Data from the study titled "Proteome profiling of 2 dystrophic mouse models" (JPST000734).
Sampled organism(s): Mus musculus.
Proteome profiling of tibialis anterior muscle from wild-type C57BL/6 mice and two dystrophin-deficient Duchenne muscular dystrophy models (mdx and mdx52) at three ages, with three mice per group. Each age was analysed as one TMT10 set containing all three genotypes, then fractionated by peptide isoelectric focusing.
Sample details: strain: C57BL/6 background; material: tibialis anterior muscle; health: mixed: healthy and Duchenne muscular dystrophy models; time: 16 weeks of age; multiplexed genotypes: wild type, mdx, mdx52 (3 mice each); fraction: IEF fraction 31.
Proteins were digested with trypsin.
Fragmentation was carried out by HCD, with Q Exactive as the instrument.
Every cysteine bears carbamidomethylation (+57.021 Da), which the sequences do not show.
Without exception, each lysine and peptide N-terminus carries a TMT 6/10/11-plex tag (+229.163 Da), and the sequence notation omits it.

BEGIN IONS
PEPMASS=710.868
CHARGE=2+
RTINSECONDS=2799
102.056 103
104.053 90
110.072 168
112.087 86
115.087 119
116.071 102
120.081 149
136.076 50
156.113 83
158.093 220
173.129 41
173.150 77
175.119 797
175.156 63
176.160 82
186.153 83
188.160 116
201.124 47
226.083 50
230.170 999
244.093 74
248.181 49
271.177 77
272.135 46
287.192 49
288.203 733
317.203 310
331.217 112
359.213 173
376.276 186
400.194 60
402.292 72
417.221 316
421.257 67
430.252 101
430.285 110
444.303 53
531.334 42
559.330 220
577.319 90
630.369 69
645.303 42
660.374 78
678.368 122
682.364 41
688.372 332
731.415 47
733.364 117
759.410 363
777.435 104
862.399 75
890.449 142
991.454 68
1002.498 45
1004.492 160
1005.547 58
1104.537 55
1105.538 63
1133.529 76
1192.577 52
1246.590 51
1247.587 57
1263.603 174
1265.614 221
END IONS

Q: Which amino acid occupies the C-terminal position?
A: Arginine (R)

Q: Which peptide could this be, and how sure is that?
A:
1. SIEEAMNEIR (high, 99%)

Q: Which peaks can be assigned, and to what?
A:
| m/z | ion |
|---|---|
| 230.170 | whole tag |
| 175.119 | y_1 |
| 288.203 | y_2 |
| 759.410 | b_5 |
| 688.372 | b_4 |
| 317.203 | b_1 |
| 559.330 | b_3 |
| 158.093 | y_1-NH3 |
| 1004.492 | b_7 |
| 890.449 | b_6 |
| 733.364 | y_6 |
| 430.285 | b_2 |
| 102.056 | immonium E |
| 104.053 | immonium M |
| 112.087 | immonium R-NH3 |
| 660.374 | a_4 |
| 271.177 | y_2-NH3 |
| 1133.529 | b_8 |
| 244.093 | int NE |
| 402.292 | a_2 |
| 991.454 | y_8 |
| 1105.538 | a_8 |
| 1104.537 | y_9 |
| 226.083 | int NE-H2O |
| 731.415 | a_5 |
| 645.303 | y_5-NH3 |
| 531.334 | a_3 |

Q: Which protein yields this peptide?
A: Sperm-associated antigen 7 (Spag7, Q7TNE3), residues 202 to 211.

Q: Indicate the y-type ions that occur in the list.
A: y1, y2, y6, y8 and y9.